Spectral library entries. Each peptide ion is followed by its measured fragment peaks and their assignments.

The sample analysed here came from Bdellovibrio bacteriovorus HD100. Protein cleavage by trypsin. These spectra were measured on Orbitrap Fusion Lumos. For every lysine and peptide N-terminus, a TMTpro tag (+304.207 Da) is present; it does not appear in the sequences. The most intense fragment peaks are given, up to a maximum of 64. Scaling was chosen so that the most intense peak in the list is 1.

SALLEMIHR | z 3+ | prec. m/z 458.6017
```text
{110.071, 0.088} [immonium H]
{120.081, 0.074}
{175.118, 0.212} [y1]
{215.139, 0.042} [internal LE-CO]
{225.043, 0.040}
{226.811, 0.042}
{226.827, 0.142}
{239.095, 0.030}
{243.133, 0.045} [internal LE]
{252.145, 0.066}
{277.140, 0.025}
{295.151, 0.106} [y2-NH3]
{299.061, 0.034}
{305.213, 0.060} [intact tag]
{312.177, 0.198} [y2]
{334.170, 0.058} [y5-H2O(2+)]
{374.236, 0.037}
{376.288, 0.030}
{381.708, 0.017}
{382.190, 0.036} [internal MIH]
{392.246, 0.245} [b1]
{392.717, 0.074}
{404.282, 0.129}
{425.261, 0.245} [y3]
{435.288, 0.141} [a2]
{445.272, 0.088} [b2-H2O]
{451.319, 0.085}
{462.279, 0.051}
{463.283, 0.980} [b2]
{548.372, 0.171} [a3]
{551.350, 0.061}
{556.301, 0.522} [y4]
{575.360, 0.040}
{576.366, 1.000} [b3]
{580.363, 0.050}
{604.326, 0.031}
{667.332, 0.124} [y5-H2O]
{668.323, 0.055} [y5-NH3]
{679.411, 0.039}
{685.343, 0.571} [y5]
{689.451, 0.207} [b4]
{693.443, 0.024}
{745.352, 0.011}
{762.409, 0.014}
{781.400, 0.019} [y6-NH3]
{790.496, 0.012} [a5]
{798.426, 0.225} [y6]
{808.417, 0.011}
{818.492, 0.150} [b5]
{911.507, 0.022} [y7]
{949.532, 0.017} [b6]
{982.551, 0.015} [y8]
{1155.714, 0.010}
```
Match confidence: very strong

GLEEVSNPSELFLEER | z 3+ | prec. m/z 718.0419
```text
{175.119, 0.065} [y1]
{226.812, 0.045}
{226.828, 0.095}
{230.170, 0.027}
{296.124, 0.044} [internal PSE-H2O]
{304.161, 0.101} [y2]
{314.134, 0.060} [internal PSE]
{326.170, 0.042}
{362.237, 0.052} [b1]
{400.250, 0.044}
{400.751, 1.000}
{451.321, 0.204}
{454.229, 0.052}
{456.792, 0.041}
{457.293, 0.769}
{471.290, 0.189}
{475.320, 0.171} [b2]
{533.302, 0.051}
{546.288, 0.127} [y4]
{550.389, 0.027}
{560.288, 0.059} [y9(2+)]
{564.405, 0.140}
{574.839, 0.028}
{576.367, 0.030} [a3]
{585.270, 0.030}
{604.363, 0.306} [b3]
{633.874, 0.051}
{646.384, 0.070}
{663.410, 0.028}
{693.356, 0.188} [y5]
{695.446, 0.074}
{705.412, 0.065} [a4]
{732.406, 0.036}
{733.405, 0.634} [b4]
{777.398, 0.029}
{800.498, 0.043}
{804.479, 0.033} [a5]
{806.437, 0.154} [y6]
{823.501, 0.046}
{828.492, 0.035}
{832.474, 0.109} [b5]
{890.482, 0.032}
{901.495, 0.091} [b6-H2O]
{913.580, 0.090}
{917.473, 0.044} [y7-H2O]
{919.505, 0.079} [b6]
{935.482, 0.157} [y7]
{938.530, 0.072}
{941.575, 0.057}
{1015.535, 0.032} [b7-H2O]
{1020.026, 0.025}
{1022.515, 0.179} [y8]
{1033.547, 0.095} [b7]
{1051.616, 0.024}
{1101.554, 0.049} [y9-H2O]
{1119.567, 0.385} [y9]
{1148.666, 0.232}
{1233.606, 0.053} [y10]
{1273.759, 0.034}
{1275.763, 0.039}
{1277.766, 0.035}
{1278.776, 0.041}
{1279.773, 0.041}
{1320.646, 0.052} [y11]
```
Match confidence: very strong

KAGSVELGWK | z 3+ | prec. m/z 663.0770
```text
{213.087, 0.041}
{226.815, 0.315}
{226.831, 0.193}
{230.113, 0.370}
{230.170, 0.318}
{232.177, 0.057}
{233.181, 0.099}
{305.215, 0.255} [intact tag]
{323.224, 0.132}
{369.261, 0.085} [b1(2+)]
{388.288, 0.132}
{433.291, 0.077} [b3(2+)]
{451.320, 1.000} [y1]
{462.811, 0.054}
{476.808, 0.170} [b4(2+)]
{499.327, 0.064}
{512.346, 0.119}
{526.342, 0.126} [b5(2+)]
{534.864, 0.234}
{548.862, 0.215}
{562.378, 0.058}
{576.865, 0.087}
{590.863, 0.475} [b6(2+)]
{637.400, 0.147} [y2]
{647.406, 0.181} [b7(2+)]
{654.903, 0.281}
{676.415, 0.146} [y3-H2O]
{694.419, 0.398} [y3]
{737.520, 0.110} [b1]
{754.956, 0.045}
{755.465, 0.062}
{807.506, 0.190} [y4]
{830.822, 0.066}
{831.823, 0.118}
{842.508, 0.080}
{878.529, 0.054}
{879.530, 0.065}
{913.548, 0.144}
{914.046, 0.396}
{915.045, 0.476}
{916.051, 0.489}
{936.547, 0.084} [y5]
{1020.573, 0.043}
{1021.587, 0.068}
{1068.723, 0.481}
{1096.718, 0.241}
{1132.660, 0.061}
{1164.691, 0.180}
{1166.687, 0.117}
{1167.163, 0.071}
{1167.694, 0.136}
{1170.698, 0.101}
{1180.708, 0.119}
{1250.709, 0.067} [y9]
{1251.710, 0.071} [y9+i]
{1293.807, 0.054} [b7]
{1351.824, 0.040}
{1664.948, 0.119}
{1665.943, 0.179}
{1668.956, 0.102}
{1670.960, 0.115}
{1671.983, 0.129}
{1673.979, 0.095}
{1674.970, 0.121}
```
Match confidence: very strong

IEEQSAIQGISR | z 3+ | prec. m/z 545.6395
```text
{175.119, 0.145} [y1]
{226.810, 0.071}
{226.826, 0.384}
{240.098, 0.104}
{241.081, 0.093} [internal EE-H2O]
{242.150, 0.062} [internal IQ]
{245.124, 0.095} [y2-NH3]
{259.092, 0.054} [internal EE]
{262.150, 0.127} [y2]
{271.656, 0.096} [y5-H2O(2+)]
{299.171, 0.100} [internal IQG]
{305.214, 0.102} [intact tag]
{309.119, 0.070}
{323.225, 0.057}
{338.695, 0.144}
{347.208, 0.039}
{369.139, 0.032}
{374.134, 0.030}
{375.234, 0.086} [y3]
{390.303, 0.145} [a1]
{418.298, 0.842} [b1]
{432.256, 0.671} [y4]
{437.234, 0.408}
{446.241, 0.101}
{451.321, 0.051}
{468.278, 0.098}
{471.263, 0.066} [y9-H2O(2+)]
{521.289, 0.102}
{542.302, 0.133} [y5-H2O]
{543.288, 0.305} [y5-NH3]
{547.340, 1.000} [b2]
{549.303, 0.065}
{560.314, 0.937} [y5]
{567.346, 0.074}
{634.370, 0.044}
{648.387, 0.127} [a3]
{656.367, 0.047} [y6-NH3]
{673.324, 0.048}
{673.397, 0.681} [y6]
{676.383, 0.733} [b3]
{693.412, 0.116}
{703.375, 0.045}
{727.411, 0.042} [y7-NH3]
{736.948, 0.031}
{739.962, 0.034}
{744.436, 0.373} [y7]
{745.312, 0.045}
{762.432, 0.041}
{804.442, 0.200} [b4]
{822.470, 0.060}
{831.465, 0.525} [y8]
{856.437, 0.041}
{863.470, 0.042}
{873.463, 0.272} [b5-H2O]
{874.454, 0.062} [b5-NH3]
{891.470, 0.143} [b5]
{917.487, 0.037}
{934.519, 0.064} [a6]
{942.496, 0.039} [y9-NH3]
{944.500, 0.109} [b6-H2O]
{945.489, 0.057} [b6-NH3]
{962.513, 0.170} [b6]
{1075.591, 0.034} [b7]
{1156.092, 0.039}
```
Match confidence: very strong

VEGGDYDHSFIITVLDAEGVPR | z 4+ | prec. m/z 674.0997
```text
{147.269, 0.059}
{175.119, 0.056} [y1]
{186.381, 0.068}
{226.811, 0.282}
{226.827, 1.000}
{243.440, 0.059}
{255.145, 0.090} [y2-NH3]
{272.172, 0.148} [y2]
{323.228, 0.067}
{395.670, 0.061}
{428.262, 0.214} [y4]
{429.434, 0.057}
{477.138, 0.100}
{505.779, 0.059}
{530.466, 0.060}
{557.303, 0.109} [y5]
{589.278, 0.128} [b8(2+)]
{619.296, 0.092}
{624.286, 0.168}
{628.342, 0.175} [y6]
{632.791, 0.296} [b9(2+)]
{692.827, 0.095}
{697.320, 0.177} [b10-H2O(2+)]
{706.327, 0.203} [b10(2+)]
{706.827, 0.365}
{743.367, 0.256} [y7]
{745.551, 0.070}
{749.375, 0.068}
{762.868, 0.187} [b11(2+)]
{763.370, 0.448}
{819.912, 0.074}
{856.451, 0.136} [y8]
{860.926, 0.146} [b13-H2O(2+)]
{861.426, 0.264} [b13-H2O(2+)+i]
{1040.486, 0.113} [b7]
{1155.949, 0.089}
{1342.785, 0.060}
{1824.399, 0.083}
{2349.487, 0.066}
{2397.707, 0.068}
{2645.767, 0.070}
```
Match confidence: very strong